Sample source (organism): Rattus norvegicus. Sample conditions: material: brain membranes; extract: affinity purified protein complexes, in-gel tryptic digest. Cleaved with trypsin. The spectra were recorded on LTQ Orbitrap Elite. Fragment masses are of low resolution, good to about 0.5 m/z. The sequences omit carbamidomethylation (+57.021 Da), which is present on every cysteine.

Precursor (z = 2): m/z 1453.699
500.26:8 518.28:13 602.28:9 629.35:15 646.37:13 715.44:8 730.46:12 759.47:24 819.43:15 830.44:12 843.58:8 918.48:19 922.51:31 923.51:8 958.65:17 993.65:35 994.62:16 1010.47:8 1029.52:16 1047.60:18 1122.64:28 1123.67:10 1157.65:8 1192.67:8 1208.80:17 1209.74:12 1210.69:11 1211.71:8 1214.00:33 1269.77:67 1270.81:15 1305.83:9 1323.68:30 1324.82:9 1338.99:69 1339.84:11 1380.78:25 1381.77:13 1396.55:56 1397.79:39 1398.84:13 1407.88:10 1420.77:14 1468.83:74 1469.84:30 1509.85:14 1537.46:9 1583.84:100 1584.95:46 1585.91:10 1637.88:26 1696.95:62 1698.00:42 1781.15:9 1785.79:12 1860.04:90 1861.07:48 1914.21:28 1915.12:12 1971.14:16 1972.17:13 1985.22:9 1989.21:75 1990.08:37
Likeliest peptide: DDSYKPIVEYIDAQFEAYLQEELK
Conf.: near certain
Next best: nothing close
Chemical formula: C133H196N28O45
Theoretical neutral mass: 2905.3909 Da
Intensity explained: 80%
Bond coverage: 17 of 23
Protein match: Septin-11 (Septin11, B3GNI6)
Protein positions: 111-134
Taxon: Rattus norvegicus
Observed mass: 2905.383 Da
Order not fixed by the main ion series: S3-Y4, K5-I7, E21-K24
Assignments: y4 at 518.28, y5 at 646.37, y6 at 759.47, y7 at 922.51, y8 at 993.65, y9 at 1122.64, y10 at 1269.77, y12 at 1468.83, y13 at 1583.84, y14 at 1696.95, y15 at 1860.04, y16 at 1989.21, y20++ at 1214.00, y22++ at 1338.99, y23++ at 1396.55, b7 at 819.43, b8 at 918.48, b9 at 1047.60, b10 at 1210.69, b11 at 1323.68, b13 at 1509.85, b14 at 1637.88, y4-H2O at 500.26, y5-NH3 at 629.35, b9-H2O at 1029.52, b10-H2O at 1192.67, b11-H2O at 1305.83, b12-H2O at 1420.77, y11-NH3 or b23++ at 1380.78, y7 13C at 923.51, y8 13C at 994.62, y9 13C at 1123.67, b10 13C at 1211.71, y10 13C at 1270.81, b11 13C at 1324.82, y12 13C at 1469.84, y13 13C at 1584.95, y14 13C at 1698.00, y15 13C at 1861.07, y16 13C at 1990.08